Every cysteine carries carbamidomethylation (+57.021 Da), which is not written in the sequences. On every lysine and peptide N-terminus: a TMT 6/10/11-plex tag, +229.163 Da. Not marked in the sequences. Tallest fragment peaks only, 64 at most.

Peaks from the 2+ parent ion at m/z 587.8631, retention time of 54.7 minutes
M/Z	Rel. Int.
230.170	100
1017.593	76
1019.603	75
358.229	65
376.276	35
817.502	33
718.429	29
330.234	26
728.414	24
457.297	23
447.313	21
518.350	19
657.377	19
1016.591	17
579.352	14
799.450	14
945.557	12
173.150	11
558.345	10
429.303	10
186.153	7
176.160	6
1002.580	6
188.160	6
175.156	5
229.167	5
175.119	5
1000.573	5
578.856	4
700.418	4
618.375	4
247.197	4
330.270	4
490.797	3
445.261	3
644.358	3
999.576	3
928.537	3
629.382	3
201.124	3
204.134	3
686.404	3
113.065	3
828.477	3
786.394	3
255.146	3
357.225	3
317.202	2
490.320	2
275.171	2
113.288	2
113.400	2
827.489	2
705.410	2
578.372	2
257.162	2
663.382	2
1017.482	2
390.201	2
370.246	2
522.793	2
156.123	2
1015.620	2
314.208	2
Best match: QVEAAAK
Estimated probability: 0.99
Modified residues: only the fixed ones | Cleavages seen: 5 of 6 | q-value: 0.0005 | Source protein: Long-chain acyl-[acyl-carrier-protein] reductase (Synpcc7942_1594, Q54765) | Measured neutral mass: 1173.712 Da | Order not fixed by the main ion series: E3-A4
Peak assignments: 376.276 y1 +K, 447.313 y2 +A, 518.350 y3 +A, 718.429 y5 +EA, 817.502 y6 +V, 358.229 b1 +Q, 457.297 b2 +V, 657.377 b4 +EA, 728.414 b5 +A, 799.450 b6 +A, 700.418 y5-H2O, 330.234 a1, 429.303 a2, 558.345 a3, 629.382 a4, 578.856 precursor-H2O 2+, 579.352 precursor-NH3 2+, 230.170 cleaved tag

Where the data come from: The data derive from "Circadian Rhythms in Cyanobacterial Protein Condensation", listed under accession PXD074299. Sample origin: Synechococcus elongatus PCC 7942 = FACHB-805. Sample conditions: strain: PCC 7942; time: dusk; extract: insoluble pellet fraction. The protease used was trypsin. These are HCD spectra acquired on Orbitrap Fusion Lumos.